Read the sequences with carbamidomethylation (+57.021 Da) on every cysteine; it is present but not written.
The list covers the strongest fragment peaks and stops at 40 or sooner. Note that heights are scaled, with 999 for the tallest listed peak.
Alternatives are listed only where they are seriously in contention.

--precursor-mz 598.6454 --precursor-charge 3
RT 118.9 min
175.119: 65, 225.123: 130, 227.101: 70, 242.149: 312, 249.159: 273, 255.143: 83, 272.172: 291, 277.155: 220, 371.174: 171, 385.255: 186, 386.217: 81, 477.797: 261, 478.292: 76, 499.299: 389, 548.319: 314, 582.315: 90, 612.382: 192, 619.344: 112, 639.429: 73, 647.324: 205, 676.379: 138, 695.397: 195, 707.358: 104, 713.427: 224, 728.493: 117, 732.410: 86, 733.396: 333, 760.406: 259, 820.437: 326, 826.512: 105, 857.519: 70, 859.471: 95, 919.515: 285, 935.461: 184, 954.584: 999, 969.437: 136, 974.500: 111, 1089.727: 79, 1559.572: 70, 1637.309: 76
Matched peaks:
  175.119 y1 +R
  272.172 y2 +P
  385.255 y3 +L
  548.319 y4 +Y
  676.379 y6 +GA
  733.396 y7 +G
  820.437 y8 +S
  935.461 y9 +D
  371.174 b3 +LPC
  647.324 b5 +IY
  760.406 b6 +L
  859.471 b7 +V
  974.500 b8 +D
  255.143 y2-NH3
  732.410 a6
Plausible peptides:
* LPCIYLVDSGGAYLPR | very strong, 99%
Error: -2.1 ppm
Matched intensity: 38%
Bonds covered: 11 of 15
Source protein: Methylcrotonoyl-CoA carboxylase beta chain, mitochondrial (MCCC2, Q9HCC0)
Residues: 165-180
Taxon: Homo sapiens
Measured neutral mass: 1792.914 Da
Order not fixed by the main ion series: L1-C3, I4-Y5, G11-A12

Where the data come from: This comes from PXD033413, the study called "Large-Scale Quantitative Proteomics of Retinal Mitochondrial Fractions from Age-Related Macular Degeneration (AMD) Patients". Sample organism: Homo sapiens. Recorded for this sample: material: retinal pigment epithelium, organelle-enriched fraction; clinical group: early AMD (Minnesota Grading System stage 2). The protease used was trypsin. Acquired on Orbitrap Fusion Lumos.